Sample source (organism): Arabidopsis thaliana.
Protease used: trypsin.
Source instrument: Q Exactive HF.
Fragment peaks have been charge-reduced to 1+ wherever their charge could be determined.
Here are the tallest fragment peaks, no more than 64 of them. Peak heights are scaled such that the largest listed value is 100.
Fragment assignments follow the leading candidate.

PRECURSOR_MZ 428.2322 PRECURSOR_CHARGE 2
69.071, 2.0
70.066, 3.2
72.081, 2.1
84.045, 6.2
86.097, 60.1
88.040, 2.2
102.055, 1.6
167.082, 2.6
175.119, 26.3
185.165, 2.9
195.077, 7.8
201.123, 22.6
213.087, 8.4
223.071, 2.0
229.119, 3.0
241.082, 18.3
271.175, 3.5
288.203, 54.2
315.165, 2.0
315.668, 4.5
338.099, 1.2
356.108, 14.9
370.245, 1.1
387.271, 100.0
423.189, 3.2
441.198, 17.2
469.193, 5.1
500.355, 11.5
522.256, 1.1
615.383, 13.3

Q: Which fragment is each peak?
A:
- y1 +R, 175.119
- y2 +L, 288.203
- y3 +V, 387.271
- y4 +I, 500.355
- y5 +D, 615.383
- b2 +[Gln->pyro-Glu]-QE, 241.082
- b3 +D, 356.108
- b4 +I, 469.193
- y2-NH3, 271.175
- y3-NH3, 370.245
- b2-H2O, 223.071
- b3-H2O, 338.099
- a1, 84.045
- a2, 213.087
- a4, 441.198
- int(DI-CO), 201.123
- int(DI), 229.119
- immonium V, 72.081
- immonium L/I, 86.097
- immonium D, 88.040
- immonium E, 102.055

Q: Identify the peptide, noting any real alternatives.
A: [Gln->pyro-Glu]-QEDIVLR (confident, 99%)

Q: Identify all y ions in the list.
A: y1, y2, y3, y4 and y5.

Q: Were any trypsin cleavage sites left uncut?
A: The peptide contains none.

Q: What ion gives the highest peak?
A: m/z 387.271 is due to y3, that is, the last 3 residues (VLR), charge 1+.